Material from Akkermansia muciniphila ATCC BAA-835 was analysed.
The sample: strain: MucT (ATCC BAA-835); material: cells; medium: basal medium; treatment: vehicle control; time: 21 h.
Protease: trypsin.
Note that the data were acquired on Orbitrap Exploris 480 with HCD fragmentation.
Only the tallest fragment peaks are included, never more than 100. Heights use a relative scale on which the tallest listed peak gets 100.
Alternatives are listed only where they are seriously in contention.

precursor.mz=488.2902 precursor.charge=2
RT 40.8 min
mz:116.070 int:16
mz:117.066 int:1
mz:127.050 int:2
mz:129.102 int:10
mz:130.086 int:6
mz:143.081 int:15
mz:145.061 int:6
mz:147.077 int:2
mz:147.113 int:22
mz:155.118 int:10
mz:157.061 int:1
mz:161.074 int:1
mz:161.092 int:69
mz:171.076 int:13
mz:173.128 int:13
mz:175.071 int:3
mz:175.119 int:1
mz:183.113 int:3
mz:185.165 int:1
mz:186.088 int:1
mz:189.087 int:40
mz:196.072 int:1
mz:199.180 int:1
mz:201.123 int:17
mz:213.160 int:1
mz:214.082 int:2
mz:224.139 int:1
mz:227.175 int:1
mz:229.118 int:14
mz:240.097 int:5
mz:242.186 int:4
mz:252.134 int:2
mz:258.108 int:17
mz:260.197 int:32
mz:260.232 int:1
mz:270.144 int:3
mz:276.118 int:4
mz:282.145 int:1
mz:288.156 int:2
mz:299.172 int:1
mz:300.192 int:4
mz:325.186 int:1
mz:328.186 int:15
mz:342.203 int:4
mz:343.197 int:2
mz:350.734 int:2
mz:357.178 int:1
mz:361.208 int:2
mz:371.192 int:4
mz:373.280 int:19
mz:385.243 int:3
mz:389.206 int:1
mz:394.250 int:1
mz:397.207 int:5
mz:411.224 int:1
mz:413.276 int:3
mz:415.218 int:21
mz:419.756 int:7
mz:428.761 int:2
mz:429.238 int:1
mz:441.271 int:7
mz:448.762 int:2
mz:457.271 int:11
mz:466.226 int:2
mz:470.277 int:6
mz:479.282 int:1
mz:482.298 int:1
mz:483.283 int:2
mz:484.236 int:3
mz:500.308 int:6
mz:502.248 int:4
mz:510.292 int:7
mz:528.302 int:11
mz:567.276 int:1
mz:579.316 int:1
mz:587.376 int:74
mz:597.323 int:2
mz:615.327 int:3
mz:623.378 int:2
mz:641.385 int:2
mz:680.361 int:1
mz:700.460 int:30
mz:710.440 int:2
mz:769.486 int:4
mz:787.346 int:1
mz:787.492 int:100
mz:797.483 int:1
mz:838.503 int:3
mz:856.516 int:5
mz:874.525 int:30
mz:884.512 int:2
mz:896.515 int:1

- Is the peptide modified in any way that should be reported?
  Nope.

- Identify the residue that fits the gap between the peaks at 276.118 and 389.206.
  The residue mass of leucine or isoleucine (L/I) is 113.084, which matches the gap of 113.088.

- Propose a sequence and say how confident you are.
  TSSIVDILK
Posterior probability: 0.99

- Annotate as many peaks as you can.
  y1-18 at 129.10, y1-17 at 130.09, internal SS-28 at 147.08, y1 at 147.11, internal SS-18 at 157.06, a2 at 161.09, b2-18 at 171.08, internal SI-28 at 173.13, internal SS at 175.07, internal SI-18 at 183.11, internal IV-28 at 185.17, b2 at 189.09, internal IL-28 at 199.18, internal SI at 201.12, internal IV at 213.16, internal IL at 227.18, internal DI at 229.12, y2-18 at 242.19, b3-18 at 258.11, y2 at 260.20, internal SSI-18 at 270.14, b3 at 276.12, internal SSI at 288.16, internal SIV at 300.19, internal IVD at 328.19, internal DIL at 342.20, y6(2+) at 350.73, a4 at 361.21, b4-18 at 371.19, y3 at 373.28, y7-18(2+) at 385.24, b4 at 389.21, y7(2+) at 394.25, internal SIVD at 415.22, y8-18(2+) at 428.76, internal IVDI at 441.27, parent-18(2+) at 479.28, y5 at 587.38, y6 at 700.46, y7-18 at 769.49, y7 at 787.49, y8-18 at 856.52, y8 at 874.53

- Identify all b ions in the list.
  b2, b3 and b4.